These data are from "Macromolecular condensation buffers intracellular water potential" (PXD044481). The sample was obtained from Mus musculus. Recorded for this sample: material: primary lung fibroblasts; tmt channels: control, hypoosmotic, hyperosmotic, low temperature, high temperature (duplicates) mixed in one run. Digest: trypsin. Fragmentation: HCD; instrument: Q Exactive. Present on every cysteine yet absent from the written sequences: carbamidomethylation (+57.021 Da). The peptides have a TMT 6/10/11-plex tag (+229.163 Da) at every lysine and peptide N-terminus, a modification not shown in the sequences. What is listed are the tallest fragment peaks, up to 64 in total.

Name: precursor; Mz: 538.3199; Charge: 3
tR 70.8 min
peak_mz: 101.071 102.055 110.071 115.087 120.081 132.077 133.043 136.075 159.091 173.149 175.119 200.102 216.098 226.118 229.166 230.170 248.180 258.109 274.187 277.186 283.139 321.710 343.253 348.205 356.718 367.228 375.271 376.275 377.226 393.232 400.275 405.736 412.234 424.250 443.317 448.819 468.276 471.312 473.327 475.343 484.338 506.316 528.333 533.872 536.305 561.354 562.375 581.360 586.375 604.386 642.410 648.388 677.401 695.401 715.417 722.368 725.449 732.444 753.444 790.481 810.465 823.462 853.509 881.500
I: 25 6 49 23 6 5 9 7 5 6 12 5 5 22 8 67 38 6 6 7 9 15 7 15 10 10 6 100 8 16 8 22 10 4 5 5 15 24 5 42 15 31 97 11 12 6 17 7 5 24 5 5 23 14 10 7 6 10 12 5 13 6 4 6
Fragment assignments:
376.28	y1+
528.33	b4+
230.17	intact tag
475.34	y2+
101.07	immonium Q
471.31	b3+
604.39	y3+
226.12	internal AGP
810.47	b7+
753.44	b6+
732.44	y4+
715.42	y4-NH3+
283.14	internal GPQ
400.28	b2+
343.25	b1+
881.50	b8+
725.45	a6+
102.06	immonium E
443.32	a3+
586.38	y3-H2O+
853.51	a8+
Proposed peptide: LGAGPQGAQEVK, 0.99
Modified residues: only the fixed ones
Chemical formula: C65[13C]8H123N17[15N]2O21
Monoisotopic mass: 1611.9350 Da
Precursor mass error: +1.8 ppm
Matched intensity: 50%
Source protein: Ribosomal protein S6 kinase alpha-4 (Rps6ka4, Q9Z2B9)
Species: Mus musculus